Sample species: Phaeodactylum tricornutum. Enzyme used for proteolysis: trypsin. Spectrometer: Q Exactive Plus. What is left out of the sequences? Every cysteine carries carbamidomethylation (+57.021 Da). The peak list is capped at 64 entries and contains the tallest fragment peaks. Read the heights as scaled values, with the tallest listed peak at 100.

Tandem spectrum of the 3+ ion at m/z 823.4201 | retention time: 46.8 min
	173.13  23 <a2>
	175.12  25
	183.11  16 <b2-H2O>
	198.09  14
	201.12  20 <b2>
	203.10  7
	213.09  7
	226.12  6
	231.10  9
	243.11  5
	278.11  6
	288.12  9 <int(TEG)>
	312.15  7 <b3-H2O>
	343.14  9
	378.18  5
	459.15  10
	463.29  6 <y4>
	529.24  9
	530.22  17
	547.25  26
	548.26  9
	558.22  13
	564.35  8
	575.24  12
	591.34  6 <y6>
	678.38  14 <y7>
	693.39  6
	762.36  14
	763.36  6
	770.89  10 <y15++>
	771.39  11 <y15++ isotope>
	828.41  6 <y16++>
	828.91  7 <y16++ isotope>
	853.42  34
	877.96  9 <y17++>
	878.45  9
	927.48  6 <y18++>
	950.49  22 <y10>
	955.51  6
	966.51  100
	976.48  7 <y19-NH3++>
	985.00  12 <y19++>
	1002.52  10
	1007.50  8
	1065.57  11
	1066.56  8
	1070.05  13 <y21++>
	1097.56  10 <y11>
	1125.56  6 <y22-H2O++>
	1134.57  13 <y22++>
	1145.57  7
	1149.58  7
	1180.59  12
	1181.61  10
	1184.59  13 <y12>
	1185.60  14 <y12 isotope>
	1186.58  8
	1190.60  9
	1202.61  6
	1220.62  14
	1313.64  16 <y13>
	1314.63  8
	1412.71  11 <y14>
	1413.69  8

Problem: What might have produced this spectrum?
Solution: VTEGLDVVDKVESFGSQSGATSKK
Reliability: firm

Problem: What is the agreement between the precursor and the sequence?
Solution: Referenced to the computed m/z of 823.4220, the error is -2.3 ppm.